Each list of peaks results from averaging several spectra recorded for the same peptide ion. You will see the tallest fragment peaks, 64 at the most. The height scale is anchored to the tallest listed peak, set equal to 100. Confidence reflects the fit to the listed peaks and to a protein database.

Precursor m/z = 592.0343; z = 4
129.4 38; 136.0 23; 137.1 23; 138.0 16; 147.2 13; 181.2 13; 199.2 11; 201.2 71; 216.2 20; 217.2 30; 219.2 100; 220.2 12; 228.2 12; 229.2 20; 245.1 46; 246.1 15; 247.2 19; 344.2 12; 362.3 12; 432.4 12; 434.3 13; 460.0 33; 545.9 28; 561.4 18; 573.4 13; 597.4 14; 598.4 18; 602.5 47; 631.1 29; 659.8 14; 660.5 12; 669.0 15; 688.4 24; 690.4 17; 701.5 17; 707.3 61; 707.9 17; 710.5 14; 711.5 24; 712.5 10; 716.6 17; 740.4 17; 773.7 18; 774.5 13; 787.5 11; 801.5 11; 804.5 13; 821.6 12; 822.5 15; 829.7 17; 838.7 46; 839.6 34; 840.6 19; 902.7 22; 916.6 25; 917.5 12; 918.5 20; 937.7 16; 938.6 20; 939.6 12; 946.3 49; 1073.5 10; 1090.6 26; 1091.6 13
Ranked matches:
* FVDISKEDLDLGDNNEEREK: secure
Modifications: none | Formula: C99H157N27O40 | Explained intensity: 49% | Bonds covered: 13 of 19 | Residues the ladder does not order: F1-V2, K6-D8, G12-D13, N15-E16, R18-E19
Peaks accounted for: 147.2 (y1), 219.2 (a2), 229.2 (b2-H2O), 247.2 (b2), 344.2 (b3-H2O), 362.3 (b3), 432.4 (y3), 460.0 (y7^2), 545.9 (y9^2), 561.4 (y4), 602.5 (y10^2), 659.8 (y11^2), 669.0 (y17^3), 690.4 (y5 or b6), 707.3 (y18^3), 716.6 (y12^2), 787.5 (y6-NH3), 801.5 (b7-H2O), 804.5 (y6), 838.7 (y14^2 or b15^2), 902.7 (y15^2), 916.6 (b8-H2O), 917.5 (b8-H2O isotope), 918.5 (y7), 946.3 (y16^2), 1073.5 (y9-NH3), 1090.6 (y9), 1091.6 (y9 isotope)

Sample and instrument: organism=Zea mays. These are HCD spectra. The fragment scans are low resolution (about ±0.5 m/z).